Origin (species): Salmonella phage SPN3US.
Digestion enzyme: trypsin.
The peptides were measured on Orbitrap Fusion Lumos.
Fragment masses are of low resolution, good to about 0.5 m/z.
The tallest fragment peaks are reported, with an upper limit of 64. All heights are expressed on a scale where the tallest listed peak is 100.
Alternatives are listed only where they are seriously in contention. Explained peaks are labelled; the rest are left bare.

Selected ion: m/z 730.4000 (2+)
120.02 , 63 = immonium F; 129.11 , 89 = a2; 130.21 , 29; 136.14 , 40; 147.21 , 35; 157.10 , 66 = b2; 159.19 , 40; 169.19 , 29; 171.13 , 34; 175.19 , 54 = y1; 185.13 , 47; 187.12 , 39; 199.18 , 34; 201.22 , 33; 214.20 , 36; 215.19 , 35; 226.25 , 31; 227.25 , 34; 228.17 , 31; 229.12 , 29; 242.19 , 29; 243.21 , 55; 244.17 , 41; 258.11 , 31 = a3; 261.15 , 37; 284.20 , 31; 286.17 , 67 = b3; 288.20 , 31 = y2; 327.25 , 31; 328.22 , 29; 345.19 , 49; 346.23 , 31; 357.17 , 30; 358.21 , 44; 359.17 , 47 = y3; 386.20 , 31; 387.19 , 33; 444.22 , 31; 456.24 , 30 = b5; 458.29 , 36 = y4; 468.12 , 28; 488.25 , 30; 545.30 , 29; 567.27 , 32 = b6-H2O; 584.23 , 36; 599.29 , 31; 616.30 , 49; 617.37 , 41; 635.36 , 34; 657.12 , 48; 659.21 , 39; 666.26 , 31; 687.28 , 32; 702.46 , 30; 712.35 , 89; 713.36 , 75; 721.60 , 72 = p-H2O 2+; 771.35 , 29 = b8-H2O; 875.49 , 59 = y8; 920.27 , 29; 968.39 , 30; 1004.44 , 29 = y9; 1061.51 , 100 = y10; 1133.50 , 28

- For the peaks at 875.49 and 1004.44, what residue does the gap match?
  Taking the difference yields 128.95, in agreement with glutamate (E), residue mass 129.04.

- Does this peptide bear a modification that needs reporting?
  No, there is none to report.

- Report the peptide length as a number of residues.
  14 amino acid residues.

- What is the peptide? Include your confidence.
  {"GVEIGEGFNVVALR": 0.99}